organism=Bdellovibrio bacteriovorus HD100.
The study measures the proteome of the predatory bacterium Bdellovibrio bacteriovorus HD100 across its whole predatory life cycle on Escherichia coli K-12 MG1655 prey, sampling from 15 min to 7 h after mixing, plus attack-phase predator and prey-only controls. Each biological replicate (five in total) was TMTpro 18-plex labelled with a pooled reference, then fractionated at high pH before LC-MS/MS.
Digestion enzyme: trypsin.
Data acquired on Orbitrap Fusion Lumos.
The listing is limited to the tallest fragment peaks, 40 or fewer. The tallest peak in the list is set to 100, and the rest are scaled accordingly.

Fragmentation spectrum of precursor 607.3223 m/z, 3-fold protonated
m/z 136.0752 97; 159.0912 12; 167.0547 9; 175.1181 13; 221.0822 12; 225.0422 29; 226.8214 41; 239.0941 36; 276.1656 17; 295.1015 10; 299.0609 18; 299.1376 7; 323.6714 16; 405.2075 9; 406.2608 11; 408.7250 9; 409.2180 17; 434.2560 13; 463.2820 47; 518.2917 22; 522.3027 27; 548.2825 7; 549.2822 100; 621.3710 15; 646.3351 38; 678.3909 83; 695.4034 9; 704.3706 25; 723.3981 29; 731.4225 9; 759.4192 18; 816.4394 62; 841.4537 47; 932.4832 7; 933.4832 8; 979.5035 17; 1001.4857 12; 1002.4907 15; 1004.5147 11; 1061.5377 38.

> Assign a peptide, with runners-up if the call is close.
(+304.21)-EDPLGYYGVLAYR
Estimated probability: 99%

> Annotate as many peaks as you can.
136.0752 (imm Y), 175.1181 (y1), 406.2608 (a1), 409.2180 (y3), 434.2560 (b1), 522.3027 (y4), 549.2822 (b2), 621.3710 (y5), 646.3351 (b3), 678.3909 (y6), 731.4225 (a4), 759.4192 (b4), 816.4394 (b5), 841.4537 (y7), 979.5035 (b6), 1004.5147 (y8), 1061.5377 (y9)

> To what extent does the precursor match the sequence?
m/z (calc) = 607.3232; error = -1.4 ppm.